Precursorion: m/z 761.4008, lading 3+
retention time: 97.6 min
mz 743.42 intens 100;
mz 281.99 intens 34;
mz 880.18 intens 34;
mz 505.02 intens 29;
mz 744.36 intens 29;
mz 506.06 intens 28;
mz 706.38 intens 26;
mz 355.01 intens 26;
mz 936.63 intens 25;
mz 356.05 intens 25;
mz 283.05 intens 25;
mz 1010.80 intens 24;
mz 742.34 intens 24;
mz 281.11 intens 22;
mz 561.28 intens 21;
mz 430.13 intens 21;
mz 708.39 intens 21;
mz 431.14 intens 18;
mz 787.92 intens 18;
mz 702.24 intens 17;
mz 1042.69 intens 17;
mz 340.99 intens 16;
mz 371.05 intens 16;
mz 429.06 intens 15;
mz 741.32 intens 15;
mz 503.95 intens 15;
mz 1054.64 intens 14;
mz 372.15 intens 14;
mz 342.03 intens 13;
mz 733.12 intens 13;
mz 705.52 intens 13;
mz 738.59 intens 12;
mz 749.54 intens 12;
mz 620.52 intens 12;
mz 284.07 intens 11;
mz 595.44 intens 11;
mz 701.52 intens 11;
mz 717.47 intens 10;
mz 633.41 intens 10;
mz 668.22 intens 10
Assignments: y(4) at 561.28, b(6) at 595.44, b(13)^2+ or b(7)-H2O at 706.38, y(5) at 708.39, b(14)^2+ at 787.92, y(14)^2+ at 880.18, y(15)^2+ at 936.63, y(17)^2+ at 1042.69, b(18)^2+ at 1054.64
Best match: VVVLLAEDTRDEAYFWISR (confident)
Chemical formula: C105H160N26O31
Precursor error: +2.8 ppm
Explained intensity: 23%
Backbone bonds with an ion: 7 of 18
Order not fixed by the main ion series: V3-L4, E7-Y14, W16-S18

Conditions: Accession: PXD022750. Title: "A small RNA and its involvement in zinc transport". Species of origin: Haloferax volcanii. Sample conditions: strain: H66; genotype: wild type; material: cells; extract: cytosolic fraction; medium: Hv-Ca medium with uracil; time: exponential phase (OD650 0.6-0.74). The sample was digested using trypsin. Fragmentation by CID; spectra measured on LTQ Orbitrap Velos. Low-resolution MS/MS; allow 0.5 m/z on fragment masses.